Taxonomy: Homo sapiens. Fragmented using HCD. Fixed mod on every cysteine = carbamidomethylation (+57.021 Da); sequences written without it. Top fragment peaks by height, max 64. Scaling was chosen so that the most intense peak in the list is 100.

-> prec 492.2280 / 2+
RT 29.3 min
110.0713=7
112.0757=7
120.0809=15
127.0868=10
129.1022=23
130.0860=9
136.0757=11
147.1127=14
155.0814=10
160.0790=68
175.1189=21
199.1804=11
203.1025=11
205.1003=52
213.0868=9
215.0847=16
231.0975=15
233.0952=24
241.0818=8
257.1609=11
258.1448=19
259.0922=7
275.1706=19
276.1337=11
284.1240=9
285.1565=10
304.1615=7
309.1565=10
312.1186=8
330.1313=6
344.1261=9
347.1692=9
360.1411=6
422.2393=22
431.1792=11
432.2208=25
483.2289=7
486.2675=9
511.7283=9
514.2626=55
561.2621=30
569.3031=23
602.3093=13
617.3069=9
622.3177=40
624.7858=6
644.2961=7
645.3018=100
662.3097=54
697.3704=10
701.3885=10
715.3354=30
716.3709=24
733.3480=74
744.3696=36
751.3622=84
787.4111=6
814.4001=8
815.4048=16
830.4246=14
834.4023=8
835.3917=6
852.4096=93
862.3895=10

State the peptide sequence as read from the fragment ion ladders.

With a charge of 2+, the precursor at m/z 492.2280 amounts to 982.441 Da as a neutral molecule.

y fragments, read from the C-terminus, starting with one water and one proton (19.018):
y1 147.1127: +128.0949 = K
y2 275.1706: +128.0579 = Q
y3 422.2393: +147.0687 = F
y5 622.3177: +200.0784 = perhaps A + E (order unknown)
y6 751.3622: +129.0445 = E
y7 852.4096: +101.0474 = T
From the final y ion to the full peptide (MH+): 131.04 = M

Partial sequence: MTE{200.0784}FQK.

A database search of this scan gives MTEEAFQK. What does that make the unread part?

The gap of 200.0784 is EA, calculated 200.080.
Its calculated mass is 982.443 Da, and the precursor gives 982.441.

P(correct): 0.99
Fragment ions: 852.4096 = y7; 751.3622 = y6; 733.3480 = y6-H2O; 205.1003 = a2; 622.3177 = y5; 233.0952 = b2; 129.1022 = y1-H2O; 422.2393 = y3; 258.1448 = y2-NH3; 275.1706 = y2; 215.0847 = b2-H2O; 120.0809 = Imm-F; 147.1127 = y1; 257.1609 = y2-H2O; 431.1792 = internal TEEA; 347.1692 = internal AFQ; 130.0860 = y1-NH3; 344.1261 = b3-H2O; 312.1186 = internal EEA-H2O; 834.4023 = y7-H2O; 330.1313 = internal EEA; 360.1411 = internal TEE